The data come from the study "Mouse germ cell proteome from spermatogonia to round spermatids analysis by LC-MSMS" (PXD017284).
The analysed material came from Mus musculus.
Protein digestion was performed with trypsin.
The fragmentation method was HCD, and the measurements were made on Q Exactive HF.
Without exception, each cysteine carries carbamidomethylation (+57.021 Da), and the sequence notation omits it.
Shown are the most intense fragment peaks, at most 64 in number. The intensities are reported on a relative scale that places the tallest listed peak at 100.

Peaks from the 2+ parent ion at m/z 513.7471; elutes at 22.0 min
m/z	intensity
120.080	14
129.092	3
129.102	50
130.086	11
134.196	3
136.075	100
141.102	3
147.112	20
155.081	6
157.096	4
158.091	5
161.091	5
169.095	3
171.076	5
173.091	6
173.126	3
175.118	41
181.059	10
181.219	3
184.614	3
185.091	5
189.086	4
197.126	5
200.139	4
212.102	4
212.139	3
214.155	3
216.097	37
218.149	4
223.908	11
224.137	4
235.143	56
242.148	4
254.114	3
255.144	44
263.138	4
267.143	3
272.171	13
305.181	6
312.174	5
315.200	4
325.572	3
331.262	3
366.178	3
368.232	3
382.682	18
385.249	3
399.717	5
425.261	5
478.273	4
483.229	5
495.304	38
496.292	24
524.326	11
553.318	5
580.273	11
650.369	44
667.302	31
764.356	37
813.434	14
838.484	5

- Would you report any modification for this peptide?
  No, none.

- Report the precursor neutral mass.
  First m/z − 1.00728, then × 2: 1025.480 Da.

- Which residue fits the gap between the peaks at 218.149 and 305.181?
  Between the peaks lies a gap of 87.032, matching serine (S), for which the residue mass is 87.032.

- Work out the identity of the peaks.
  129.102 [y1-H2O]; 130.086 [y1-NH3]; 136.075 [Y immonium]; 147.112 [y1]; 200.139 [y2-H2O]; 218.149 [y2]; 235.143 [a2]; 263.138 [b2]; 305.181 [y3]; 382.682 [y8++]; 580.273 [y6]; 667.302 [y7]; 764.356 [y8]

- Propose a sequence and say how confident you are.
  YVPSSGMSAK (prob. 0.99)

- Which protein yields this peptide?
  Histone-lysine N-methyltransferase KMT5B (Kmt5b, Q3U8K7), residues 67 to 76.

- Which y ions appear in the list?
  y1, y2, y3, y6, y7 and y8.

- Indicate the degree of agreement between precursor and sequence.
  The theoretical value, m/z 513.7499, yields a relative error of -5.4 ppm.